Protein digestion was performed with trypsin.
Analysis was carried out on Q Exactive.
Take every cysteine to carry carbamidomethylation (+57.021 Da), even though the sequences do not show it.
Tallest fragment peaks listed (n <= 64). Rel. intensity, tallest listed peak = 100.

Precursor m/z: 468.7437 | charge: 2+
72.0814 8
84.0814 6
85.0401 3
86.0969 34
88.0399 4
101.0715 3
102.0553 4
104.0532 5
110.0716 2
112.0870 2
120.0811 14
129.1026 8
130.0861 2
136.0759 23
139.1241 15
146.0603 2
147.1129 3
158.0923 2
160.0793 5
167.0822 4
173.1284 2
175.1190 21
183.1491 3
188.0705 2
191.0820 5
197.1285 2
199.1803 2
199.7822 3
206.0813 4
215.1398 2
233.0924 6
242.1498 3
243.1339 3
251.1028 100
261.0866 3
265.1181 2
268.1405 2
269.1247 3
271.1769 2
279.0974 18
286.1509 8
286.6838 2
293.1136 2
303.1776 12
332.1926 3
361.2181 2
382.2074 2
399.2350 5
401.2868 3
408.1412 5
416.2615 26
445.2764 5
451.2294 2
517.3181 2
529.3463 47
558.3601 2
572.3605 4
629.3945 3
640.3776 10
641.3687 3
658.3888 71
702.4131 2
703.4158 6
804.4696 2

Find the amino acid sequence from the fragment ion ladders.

Precursor m/z = 468.7437, charge = 2+, neutral mass = 935.473 Da.

y-ion ladder, read starting at the C-terminus, from H2O plus a proton (19.018):
y1 175.1190: +156.1012 = R
y2 303.1776: +128.0586 = Q
y3 416.2615: +113.0839 = L/I
y4 529.3463: +113.0848 = L/I
y5 658.3888: +129.0425 = E
How far from the last y ion to MH+? 278.09 = perhaps D + Y, or F + M, or M + M(+15.99) (order unknown)

For the b series, read from the N-terminus and start from a proton (1.007):
b2 279.0974: +278.0901 = perhaps D + Y, or F + M, or M + M(+15.99) (order unknown)
b3 408.1412: +129.0438 = E

The steps fix <gap 278.0901>ELLQR, where a mass stands for residues that they leave open. L stands for leucine or isoleucine, which have the same mass.

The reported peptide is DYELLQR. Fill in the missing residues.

DY weighs 278.090, for the gap of 278.0901.
Whole peptide: calculated 935.471 Da, measured 935.473.

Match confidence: secure
Annotated peaks: Imm-L/I (86.10), a1 (88.04), Imm-Q (101.07), Imm-E (102.06), Imm-R-NH3 (112.09), Imm-Y (136.08), y1-NH3 (158.09), y1 (175.12), EL-CO internal (215.14), LQ internal (242.15), EL internal (243.13), a2 (251.10), b2-H2O (261.09), YE-CO internal (265.12), b2 (279.10), y2-NH3 (286.15), YE internal (293.11), y2 (303.18), y3-NH3 (399.24), b3 (408.14), y3 (416.26), y4 (529.35), y5-H2O (640.38), y5 (658.39)
Likely interfering peptide: NPPKPMIAIIGGAK (3+, m/z 469.61): y1 (147.11), y4 (332.19), y5 (445.28), y6 (558.36), y7 (629.39)